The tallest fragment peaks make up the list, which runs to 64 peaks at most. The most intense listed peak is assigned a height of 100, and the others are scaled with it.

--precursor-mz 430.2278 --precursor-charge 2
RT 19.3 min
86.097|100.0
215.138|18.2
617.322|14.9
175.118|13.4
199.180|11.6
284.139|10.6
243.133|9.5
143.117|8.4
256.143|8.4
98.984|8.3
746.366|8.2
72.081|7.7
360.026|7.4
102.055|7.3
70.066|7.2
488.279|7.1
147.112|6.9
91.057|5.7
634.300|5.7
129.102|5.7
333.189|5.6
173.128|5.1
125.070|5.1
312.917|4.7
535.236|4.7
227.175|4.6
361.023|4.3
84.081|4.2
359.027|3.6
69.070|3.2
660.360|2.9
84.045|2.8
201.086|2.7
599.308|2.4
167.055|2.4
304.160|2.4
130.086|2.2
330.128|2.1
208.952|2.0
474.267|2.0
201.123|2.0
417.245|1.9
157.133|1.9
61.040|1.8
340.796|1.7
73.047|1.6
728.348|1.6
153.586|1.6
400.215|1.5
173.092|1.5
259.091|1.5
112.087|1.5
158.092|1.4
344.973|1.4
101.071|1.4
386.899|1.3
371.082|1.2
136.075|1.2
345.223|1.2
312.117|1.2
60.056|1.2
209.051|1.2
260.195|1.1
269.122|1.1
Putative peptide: IEEALER
Confidence in the match: 0.75
Alternative assignments: LEEAIER (0.20)
Leucine and isoleucine cannot be told apart here.
Observed mass: 858.441 Da
Fragment annotation (top candidate):
86.097|100.0 = Imm-L/I
215.138|18.2 = a2
617.322|14.9 = y5
175.118|13.4 = y1
199.180|11.6 = ?
284.139|10.6 = ?
243.133|9.5 = b2
143.117|8.4 = ?
256.143|8.4 = ?
98.984|8.3 = ?
746.366|8.2 = y6
72.081|7.7 = ?
360.026|7.4 = ?
102.055|7.3 = Imm-E
70.066|7.2 = ?
488.279|7.1 = y4
147.112|6.9 = ?
91.057|5.7 = ?
634.300|5.7 = ?
129.102|5.7 = ?
333.189|5.6 = ?
173.128|5.1 = ?
125.070|5.1 = ?
312.917|4.7 = ?
535.236|4.7 = ?
227.175|4.6 = ?
361.023|4.3 = ?
84.081|4.2 = ?
359.027|3.6 = ?
69.070|3.2 = ?
660.360|2.9 = ?
84.045|2.8 = Imm-E-H2O
201.086|2.7 = int EA
599.308|2.4 = y5-H2O
167.055|2.4 = ?
304.160|2.4 = y2
130.086|2.2 = ?
330.128|2.1 = int EEA
208.952|2.0 = ?
474.267|2.0 = ?
201.123|2.0 = ?
417.245|1.9 = y3
157.133|1.9 = ?
61.040|1.8 = ?
340.796|1.7 = ?
73.047|1.6 = ?
728.348|1.6 = y6-H2O
153.586|1.6 = ?
400.215|1.5 = y3-NH3
173.092|1.5 = int EA-CO
259.091|1.5 = int EE
112.087|1.5 = Imm-R-NH3
158.092|1.4 = y1-NH3
344.973|1.4 = ?
101.071|1.4 = ?
386.899|1.3 = ?
371.082|1.2 = ?
136.075|1.2 = ?
345.223|1.2 = ?
312.117|1.2 = int EEA-H2O
60.056|1.2 = ?
209.051|1.2 = ?
260.195|1.1 = ?
269.122|1.1 = ?

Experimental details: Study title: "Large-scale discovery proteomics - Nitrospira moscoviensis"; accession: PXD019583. The material is from Nitrospira moscoviensis. Sample conditions: run type: fraction series; strain: M-1; genome: NZ_CP011801.1; material: cells; medium: NOB mineral salts medium with nitrite; setting: membrane bioreactor, steady state; extract: soluble protein fraction, high pH reversed-phase fractionated; fraction: high pH fraction 1. The proteins were cleaved with trypsin. Instrument | Q Exactive.